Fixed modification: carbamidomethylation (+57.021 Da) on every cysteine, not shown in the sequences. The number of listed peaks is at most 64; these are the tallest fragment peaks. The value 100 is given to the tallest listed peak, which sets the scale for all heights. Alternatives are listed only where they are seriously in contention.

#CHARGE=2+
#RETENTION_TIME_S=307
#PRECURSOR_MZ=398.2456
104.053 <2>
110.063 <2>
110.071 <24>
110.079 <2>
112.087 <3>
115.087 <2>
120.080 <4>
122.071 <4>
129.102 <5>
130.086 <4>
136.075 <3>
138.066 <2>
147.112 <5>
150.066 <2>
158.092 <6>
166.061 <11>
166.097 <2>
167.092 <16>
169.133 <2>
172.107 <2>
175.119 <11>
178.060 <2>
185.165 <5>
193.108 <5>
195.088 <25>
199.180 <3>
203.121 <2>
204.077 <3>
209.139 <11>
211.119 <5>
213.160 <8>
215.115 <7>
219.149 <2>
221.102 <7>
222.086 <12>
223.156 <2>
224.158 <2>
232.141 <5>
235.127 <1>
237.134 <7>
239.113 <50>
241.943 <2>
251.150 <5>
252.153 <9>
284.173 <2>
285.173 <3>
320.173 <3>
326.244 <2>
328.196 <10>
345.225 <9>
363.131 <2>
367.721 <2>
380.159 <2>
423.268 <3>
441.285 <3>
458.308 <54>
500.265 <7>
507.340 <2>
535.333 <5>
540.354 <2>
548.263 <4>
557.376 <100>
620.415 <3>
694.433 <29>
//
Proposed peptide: THVLLGR - 0.99
Modified residues: none
Elemental formula: C35H62N12O9
Monoisotopic mass: 794.4763 Da
Error: +0.5 ppm
Order not fixed by the main ion series: none
Ion assignments: y5 557.376, y4 458.308, b2 239.113, y6 694.433, imm. H 110.071, y1 175.119, internal HV-CO 209.139, y3-NH3 328.196, y3 345.225, internal VL 213.160, b2-H2O 221.102, y2-NH3 215.115, internal HV 237.134, y1-NH3 158.092, a2 211.119, y2 232.141, internal VL-CO 185.165, imm. R-NH3 112.087, y4-NH3 441.285, b3-H2O 320.173, y5-NH3 540.354, internal VLL 326.244

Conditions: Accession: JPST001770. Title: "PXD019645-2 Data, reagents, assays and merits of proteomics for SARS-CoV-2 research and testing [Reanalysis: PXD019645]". The sample was digested using trypsin. Recorded on Orbitrap Fusion Lumos.